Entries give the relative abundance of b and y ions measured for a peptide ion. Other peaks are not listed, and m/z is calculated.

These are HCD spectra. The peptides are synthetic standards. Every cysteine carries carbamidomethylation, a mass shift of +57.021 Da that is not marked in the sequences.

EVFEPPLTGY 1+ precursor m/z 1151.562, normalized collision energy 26
mz:505.229 ab:0.01 <b4>
mz:550.287 ab:0.02 <y5>
mz:602.282 ab:0.02 <b5>
mz:647.340 ab:1.00 <y6>
mz:776.383 ab:0.03 <y7>
mz:812.419 ab:0.05 <b7>
mz:913.467 ab:0.13 <b8>
mz:923.451 ab:0.01 <y8>
mz:970.488 ab:0.02 <b9>

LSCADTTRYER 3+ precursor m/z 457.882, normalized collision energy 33
mz:175.119 ab:0.23 <y1>
mz:201.123 ab:0.08 <b2>
mz:362.690 ab:0.01 <y5^2+>
mz:413.214 ab:0.28 <y6^2+>
mz:467.225 ab:0.06 <y3>
mz:470.728 ab:0.10 <y7^2+>
mz:506.246 ab:0.24 <y8^2+>
mz:586.262 ab:0.53 <y9^2+>
mz:629.778 ab:1.00 <y10^2+>
mz:825.421 ab:0.01 <y6>

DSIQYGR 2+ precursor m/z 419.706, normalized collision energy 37
mz:175.119 ab:0.55 <y1>
mz:203.066 ab:0.19 <b2>
mz:232.140 ab:0.30 <y2>
mz:395.204 ab:0.70 <y3>
mz:523.262 ab:1.00 <y4>
mz:636.346 ab:0.31 <y5>

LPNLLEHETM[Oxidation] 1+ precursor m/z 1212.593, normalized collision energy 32
mz:166.053 ab:0.05 <y1>
mz:211.144 ab:0.04 <b2>
mz:325.187 ab:0.39 <b3>
mz:396.144 ab:0.19 <y3>
mz:438.271 ab:0.55 <b4>
mz:533.202 ab:0.82 <y4>
mz:551.355 ab:0.24 <b5>
mz:662.245 ab:0.24 <y5>
mz:680.398 ab:0.49 <b6>
mz:775.329 ab:0.18 <y6>
mz:817.457 ab:0.73 <b7>
mz:888.413 ab:0.11 <y7>
mz:946.499 ab:1.00 <b8>
mz:1002.456 ab:0.13 <y8>
mz:1047.547 ab:0.35 <b9>
mz:1099.509 ab:0.10 <y9>

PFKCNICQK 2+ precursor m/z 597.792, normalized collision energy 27
mz:147.113 ab:0.42 <y1>
mz:245.128 ab:0.43 <b2>
mz:373.223 ab:0.15 <b3>
mz:435.202 ab:0.40 <y3>
mz:475.731 ab:0.77 <y7^2+>
mz:533.254 ab:0.11 <b4>
mz:548.286 ab:0.10 <y4>
mz:549.265 ab:0.57 <y8^2+>
mz:662.329 ab:0.27 <y5>
mz:760.381 ab:0.14 <b6>
mz:822.360 ab:1.00 <y6>
mz:920.412 ab:0.14 <b7>
mz:950.455 ab:0.83 <y7>
mz:1048.470 ab:0.30 <b8>
mz:1097.523 ab:0.29 <y8>